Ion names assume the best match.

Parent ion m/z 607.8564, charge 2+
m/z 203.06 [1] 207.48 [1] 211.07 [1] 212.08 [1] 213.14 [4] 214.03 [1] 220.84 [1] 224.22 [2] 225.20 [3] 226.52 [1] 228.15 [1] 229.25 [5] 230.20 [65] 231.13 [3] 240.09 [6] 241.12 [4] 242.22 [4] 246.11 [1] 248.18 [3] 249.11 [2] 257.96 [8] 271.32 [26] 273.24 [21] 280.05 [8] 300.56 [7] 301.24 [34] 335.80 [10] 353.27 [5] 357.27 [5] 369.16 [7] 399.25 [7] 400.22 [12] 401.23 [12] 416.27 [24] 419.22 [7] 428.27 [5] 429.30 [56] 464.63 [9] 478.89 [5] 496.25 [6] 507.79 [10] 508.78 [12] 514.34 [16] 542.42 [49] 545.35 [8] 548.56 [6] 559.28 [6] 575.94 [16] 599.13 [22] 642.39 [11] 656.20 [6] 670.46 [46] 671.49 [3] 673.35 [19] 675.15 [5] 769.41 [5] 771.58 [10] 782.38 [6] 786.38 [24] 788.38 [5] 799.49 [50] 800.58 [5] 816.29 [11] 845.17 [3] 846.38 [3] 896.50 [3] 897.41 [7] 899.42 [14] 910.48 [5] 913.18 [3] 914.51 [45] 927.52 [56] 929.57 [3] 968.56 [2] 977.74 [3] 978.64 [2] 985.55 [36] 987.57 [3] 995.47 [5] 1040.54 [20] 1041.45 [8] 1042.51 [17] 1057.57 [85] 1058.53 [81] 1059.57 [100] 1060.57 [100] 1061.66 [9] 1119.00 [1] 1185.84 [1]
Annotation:
416.27: y3
545.35: y4
673.35: y5
786.38: y6
914.51: y7
301.24: b1
429.30: b2
542.42: b3
670.46: b4
799.49: b5
927.52: b6
1040.54: b7
399.25: y3-NH3
769.41: y6-NH3
896.50: y7-H2O
897.41: y7-NH3
782.38: b5-NH3
910.48: b6-NH3
273.24: a1
514.34: a3
642.39: a4
599.13: p-H2O 2+
671.49: b4 iso1
800.58: b5 iso1
1041.45: b7 iso1
First choice: (tmt)-AQLQEQLR
Confidence: 99%
Modifications: a TMT 6/10/11-plex tag on the N-terminus
Formula: C49[13C]4H92N15[15N]O16
Theoretical neutral mass: 1213.6982 Da
Precursor mass error: +0.1 ppm
Bonds covered: 7 of 7
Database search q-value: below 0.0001
Precursor neutral mass: 1213.698 Da
Order not shown by the fragments: none

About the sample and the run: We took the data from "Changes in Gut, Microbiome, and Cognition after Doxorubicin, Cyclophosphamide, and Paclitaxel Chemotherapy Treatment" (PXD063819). The sample was taken from Mus musculus. Digestion enzyme: trypsin. The data come from Orbitrap Eclipse. Expect fragment mass errors of up to 0.5 m/z.